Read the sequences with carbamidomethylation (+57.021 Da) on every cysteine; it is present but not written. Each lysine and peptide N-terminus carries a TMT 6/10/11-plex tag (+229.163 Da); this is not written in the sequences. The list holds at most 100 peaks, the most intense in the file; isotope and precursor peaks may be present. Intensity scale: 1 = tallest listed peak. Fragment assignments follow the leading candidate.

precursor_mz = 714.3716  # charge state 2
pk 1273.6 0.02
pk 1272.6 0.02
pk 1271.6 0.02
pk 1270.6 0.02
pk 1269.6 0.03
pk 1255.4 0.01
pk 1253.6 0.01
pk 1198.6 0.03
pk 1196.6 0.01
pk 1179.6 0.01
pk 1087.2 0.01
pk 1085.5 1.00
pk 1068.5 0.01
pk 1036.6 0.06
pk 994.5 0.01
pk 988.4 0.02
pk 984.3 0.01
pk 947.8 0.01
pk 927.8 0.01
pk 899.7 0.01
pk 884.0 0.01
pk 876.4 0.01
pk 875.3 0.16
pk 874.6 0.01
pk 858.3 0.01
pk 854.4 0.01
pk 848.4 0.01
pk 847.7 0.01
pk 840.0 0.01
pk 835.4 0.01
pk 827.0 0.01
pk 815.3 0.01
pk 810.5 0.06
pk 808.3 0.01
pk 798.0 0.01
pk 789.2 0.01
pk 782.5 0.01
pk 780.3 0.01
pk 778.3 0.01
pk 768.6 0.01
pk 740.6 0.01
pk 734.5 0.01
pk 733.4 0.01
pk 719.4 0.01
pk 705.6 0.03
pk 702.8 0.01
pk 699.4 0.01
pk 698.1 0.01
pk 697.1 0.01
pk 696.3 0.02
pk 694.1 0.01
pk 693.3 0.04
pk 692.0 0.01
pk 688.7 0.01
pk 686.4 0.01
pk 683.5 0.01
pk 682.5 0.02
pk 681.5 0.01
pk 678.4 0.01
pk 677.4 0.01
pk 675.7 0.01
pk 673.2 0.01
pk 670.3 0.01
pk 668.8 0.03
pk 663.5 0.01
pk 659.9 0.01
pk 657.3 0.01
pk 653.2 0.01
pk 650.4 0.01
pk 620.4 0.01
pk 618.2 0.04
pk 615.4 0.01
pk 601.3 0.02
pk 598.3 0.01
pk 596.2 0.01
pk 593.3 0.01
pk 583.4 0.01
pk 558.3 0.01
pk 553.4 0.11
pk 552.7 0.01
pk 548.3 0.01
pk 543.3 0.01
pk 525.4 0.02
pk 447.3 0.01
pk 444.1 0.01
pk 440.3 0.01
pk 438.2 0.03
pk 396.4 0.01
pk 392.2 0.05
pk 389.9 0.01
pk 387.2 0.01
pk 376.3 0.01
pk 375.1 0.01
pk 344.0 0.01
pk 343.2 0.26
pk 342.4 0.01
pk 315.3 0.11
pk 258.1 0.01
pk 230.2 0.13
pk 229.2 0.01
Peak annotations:
315.3: a1
343.2: b1
392.2: y3
438.2: y7 2+
525.4: a3
553.4: b3
601.3: y5-NH3
618.2: y5
810.5: b5
875.3: y7
876.4: y7 isotope
1036.6: b7
1085.5: y9
Peptide matches:
1. LPLPCPECGR: 0.99
Formula: C58[13C]4H103N16[15N]O17S2
Share of listed intensity explained: 69%
Cleavages seen: 4 of 9
Taxon: Homo sapiens
Neutral mass: 1426.729 Da

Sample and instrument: The sample was sourced from Homo sapiens. Sample conditions: run type: fraction series; strain: Jurkat; material: cells; health: T-cell acute lymphoblastic leukemia cell line; time: 4 hours; tmt channels: vehicle (DMSO) x3, ALV1 1 µM, ALV2 1 µM; fraction: 2. The protease here was trypsin. MS instrument: Orbitrap Fusion Lumos | fragmentation: CID. Fragment m/z values are accurate only to about 0.5.